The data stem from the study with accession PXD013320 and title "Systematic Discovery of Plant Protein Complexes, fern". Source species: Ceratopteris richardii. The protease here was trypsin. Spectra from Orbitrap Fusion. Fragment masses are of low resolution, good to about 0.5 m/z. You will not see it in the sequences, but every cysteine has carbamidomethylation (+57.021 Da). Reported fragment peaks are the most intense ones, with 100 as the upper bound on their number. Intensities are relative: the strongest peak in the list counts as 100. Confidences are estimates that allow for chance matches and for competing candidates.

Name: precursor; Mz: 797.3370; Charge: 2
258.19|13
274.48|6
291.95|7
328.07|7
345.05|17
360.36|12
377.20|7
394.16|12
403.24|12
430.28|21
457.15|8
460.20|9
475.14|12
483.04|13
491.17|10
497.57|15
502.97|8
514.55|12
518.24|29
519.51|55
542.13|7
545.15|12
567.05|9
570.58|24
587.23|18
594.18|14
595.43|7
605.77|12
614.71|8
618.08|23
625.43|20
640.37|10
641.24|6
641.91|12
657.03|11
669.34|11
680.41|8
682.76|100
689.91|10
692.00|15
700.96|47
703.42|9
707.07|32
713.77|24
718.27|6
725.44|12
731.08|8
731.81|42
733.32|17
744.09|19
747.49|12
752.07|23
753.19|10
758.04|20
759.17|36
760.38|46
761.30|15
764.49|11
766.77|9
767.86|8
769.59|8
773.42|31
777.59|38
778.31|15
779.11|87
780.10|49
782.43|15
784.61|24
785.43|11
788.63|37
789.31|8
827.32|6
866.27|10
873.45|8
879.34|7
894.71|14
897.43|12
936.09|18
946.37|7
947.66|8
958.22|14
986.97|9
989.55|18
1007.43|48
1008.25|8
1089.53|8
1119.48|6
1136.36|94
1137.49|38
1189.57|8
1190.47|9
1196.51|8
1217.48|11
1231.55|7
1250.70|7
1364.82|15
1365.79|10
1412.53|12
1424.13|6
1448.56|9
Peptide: NDDIEQSDYHTEK
Chance of being right: 0.99
Formula: C65H96N18O29 | Monoisotopic mass: 1592.6591 Da | Backbone bonds with an ion: 6 of 12 | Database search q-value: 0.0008 | Source protein: Uncharacterized protein (KP509_07G019100, A0A8T2UCG8) | Organism: Ceratopteris richardii
Peak labels:
mz,ion
258.19,y2-H2O
328.07,b3-NH3
345.05,b3
377.20,y3
430.28,a4
587.23,b5
625.43,y10(2+)
682.76,y11(2+)
788.63,prec-H2O(2+)
879.34,y7
1007.43,y8
1008.25,y8 13C
1119.48,y9-NH3
1136.36,y9
1137.49,y9 13C
1217.48,b10
1231.55,y10-H2O